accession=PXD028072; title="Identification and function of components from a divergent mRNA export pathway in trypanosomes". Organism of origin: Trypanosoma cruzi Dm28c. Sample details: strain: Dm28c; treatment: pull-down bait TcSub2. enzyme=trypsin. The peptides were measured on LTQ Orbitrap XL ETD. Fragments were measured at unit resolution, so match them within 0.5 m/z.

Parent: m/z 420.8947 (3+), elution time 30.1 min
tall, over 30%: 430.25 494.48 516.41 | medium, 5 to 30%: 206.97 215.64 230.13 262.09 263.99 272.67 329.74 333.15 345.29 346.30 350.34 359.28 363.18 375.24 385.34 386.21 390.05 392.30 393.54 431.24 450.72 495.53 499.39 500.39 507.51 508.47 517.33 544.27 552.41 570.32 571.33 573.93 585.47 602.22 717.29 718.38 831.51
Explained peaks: 333.15 (y3) | 430.25 (y4) | 215.64 (y4²⁺) | 544.27 (y5) | 272.67 (y5²⁺) | 346.30 (y6²⁺) | 516.41 (y10²⁺) | 230.13 (b2) | 499.39 (b5) | 570.32 (b6) | 717.29 (b7) | 359.28 (b7²⁺) | 831.51 (b8) | 350.34 (b7-H2O²⁺) | 431.24 (y4 13C) | 500.39 (b5 13C) | 718.38 (b7 13C)
Peptide candidates:
* TKPTAAFNPTGR - 99%
Modified residues: none
Chemical formula: C55H89N17O17
Precursor error: +0.0 ppm
Bond coverage: 6 of 11
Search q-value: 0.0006
Source protein: RRM domain-containing protein (TCDM_04393, V5BL51)
Protein positions: 371-382
Protein's organism: Trypanosoma cruzi
Precursor neutral mass: 1259.662 Da
Residues whose order the peaks leave open: T1-K2, P3-A5, T10-R12